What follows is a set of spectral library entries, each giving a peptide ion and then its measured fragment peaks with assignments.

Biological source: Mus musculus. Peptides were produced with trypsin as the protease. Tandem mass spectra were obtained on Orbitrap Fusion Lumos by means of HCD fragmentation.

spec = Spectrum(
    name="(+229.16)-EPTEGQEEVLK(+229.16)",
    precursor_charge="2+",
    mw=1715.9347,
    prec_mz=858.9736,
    mz_array=[125.283, 132.686, 134.446, 136.075, 137.700, 148.012, 148.021, 150.970, 152.486, 170.434, 171.113, 173.150, 176.160, 178.200, 178.207, 186.087, 186.153, 188.159, 190.389, 196.792, 196.885, 199.108, 201.883, 212.103, 230.170, 331.218, 359.213, 376.275, 385.170, 402.198, 455.235, 456.265, 458.235, 487.272, 489.359, 490.748, 529.318, 545.286, 550.427, 554.988, 557.313, 559.783, 588.428, 600.621, 610.977, 658.361, 679.870, 686.355, 691.001, 717.469, 743.375, 760.398, 771.315, 843.441, 846.513, 849.969, 870.383, 871.436, 909.459, 957.455, 972.484, 974.573, 983.468, 1000.478, 1031.592, 1101.524, 1129.520, 1160.635, 1200.599, 1204.615, 1228.589, 1261.685, 1340.723, 1341.678, 1344.008, 1358.736, 1487.777, 1537.037, 1541.793, 1544.802, 1558.814, 1559.811, 1561.823, 1562.823],
    intensity_array=[2.7, 2.9, 2.8, 7.8, 2.7, 4.1, 4.6, 4.6, 2.9, 3.0, 4.2, 7.8, 4.2, 44.4, 10.6, 4.2, 3.9, 7.1, 3.3, 3.6, 3.6, 9.2, 3.8, 4.7, 100.0, 69.0, 92.7, 49.2, 3.8, 4.6, 5.2, 6.5, 6.6, 5.4, 34.9, 4.5, 5.6, 6.5, 4.5, 4.3, 9.1, 4.9, 26.0, 3.8, 4.7, 9.0, 8.0, 25.9, 3.7, 21.3, 9.0, 4.5, 11.3, 13.4, 18.8, 13.9, 11.0, 15.8, 7.2, 4.2, 5.1, 5.3, 8.7, 21.9, 44.8, 12.9, 51.7, 16.1, 10.0, 9.7, 26.4, 13.3, 6.9, 22.6, 4.7, 93.5, 10.9, 4.6, 5.8, 10.5, 16.4, 34.1, 20.1, 41.5],
    label=["", "", "", "", "", "", "", "", "", "", "internal-PT-CO", "", "", "", "", "internal-GQ", "", "", "", "", "", "internal-PT", "", "", "tag ion", "a_1", "b_1", "y_1", "internal-PTEG", "", "", "b_2", "", "", "y_2", "", "a_3", "", "", "", "b_3", "", "y_3", "", "", "a_4", "y_10(2+)", "b_4", "", "y_4", "b_5", "", "", "a_6", "y_5", "precursor-H2O(2+)", "", "b_6", "", "", "a_7", "y_6", "", "b_7", "y_7", "a_8", "b_8", "y_8", "a_9", "", "b_9", "y_9", "y_10-H2O", "b_10", "", "y_10", "", "", "", "", "", "", "", ""]
)
Assignment confidence: confident, 99%

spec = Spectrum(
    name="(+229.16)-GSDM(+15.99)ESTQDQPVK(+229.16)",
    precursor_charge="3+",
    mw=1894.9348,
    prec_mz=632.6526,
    mz_array=[125.071, 133.061, 153.066, 169.133, 170.092, 171.076, 178.202, 181.061, 189.087, 199.071, 209.092, 226.082, 227.066, 230.113, 230.170, 244.093, 281.125, 286.648, 286.702, 309.642, 318.647, 328.114, 337.172, 341.726, 342.164, 345.141, 351.169, 354.141, 355.125, 371.682, 372.152, 374.163, 374.224, 376.276, 376.674, 380.688, 383.168, 385.680, 391.250, 394.685, 396.152, 408.674, 417.679, 426.684, 427.198, 454.756, 459.198, 461.256, 467.711, 468.204, 475.344, 485.329, 489.251, 554.387, 571.395, 572.288, 572.397, 580.740, 636.287, 673.336, 682.445, 683.429, 700.456, 701.331, 736.456, 737.334, 760.368, 765.329, 770.352, 772.451, 780.444, 788.363, 798.456, 815.483, 824.366, 834.351, 845.384, 852.361, 853.377, 861.415, 871.400, 889.410, 909.383, 909.489, 917.388, 925.414, 926.515, 935.398, 943.541, 953.408, 989.474, 999.459, 1017.469, 1081.467, 1114.486, 1132.496, 1149.520, 1196.494, 1260.555, 1324.554],
    intensity_array=[1.8, 1.7, 3.4, 4.5, 1.4, 4.2, 3.2, 1.8, 1.4, 2.0, 1.3, 2.6, 4.6, 3.5, 9.0, 6.0, 2.1, 2.2, 9.7, 1.9, 8.7, 1.8, 1.4, 3.8, 2.6, 3.2, 7.4, 2.7, 1.7, 2.2, 1.3, 2.5, 2.0, 44.7, 2.4, 1.2, 4.9, 5.3, 1.4, 1.8, 3.0, 1.3, 2.9, 1.9, 1.3, 1.5, 2.2, 1.3, 1.7, 2.3, 23.8, 2.1, 30.9, 1.4, 2.1, 6.9, 100.0, 1.4, 20.9, 8.3, 4.0, 21.3, 6.2, 17.9, 1.3, 8.9, 4.9, 35.9, 4.2, 1.7, 1.2, 10.3, 3.2, 11.0, 4.2, 6.8, 1.2, 16.0, 1.6, 4.6, 4.4, 4.7, 1.7, 2.3, 1.4, 3.7, 2.5, 7.1, 2.1, 8.5, 1.4, 1.3, 3.3, 3.0, 1.2, 11.6, 1.2, 5.9, 3.1, 1.7],
    label=["", "", "", "", "", "internal-ST-H2O", "", "", "internal-ST", "", "", "", "", "internal-TQ", "tag ion", "internal-QD", "", "", "y_3(2+)", "", "", "", "", "", "", "internal-TQD", "", "", "", "", "internal-QDQ", "", "b_2", "y_1", "", "", "", "", "", "", "", "", "", "", "", "", "", "a_3", "", "", "y_2", "", "b_3", "y_3-H2O", "", "b_4-CH4SO", "y_3", "", "b_4", "", "y_4-H2O", "y_4-NH3", "y_4", "b_5-CH4SO", "", "a_5", "", "b_5", "", "", "", "b_6-CH4SO", "y_5-NH3", "y_5", "a_6", "b_6-H2O", "", "b_6", "", "", "", "b_7-CH4SO", "", "", "", "a_7", "y_6-NH3", "b_7-H2O", "y_6", "b_7", "", "", "b_8-CH4SO", "b_8", "", "b_9-CH4SO", "", "b_9", "b_10-CH4SO", "b_10"]
)
Assignment confidence: confident, 99%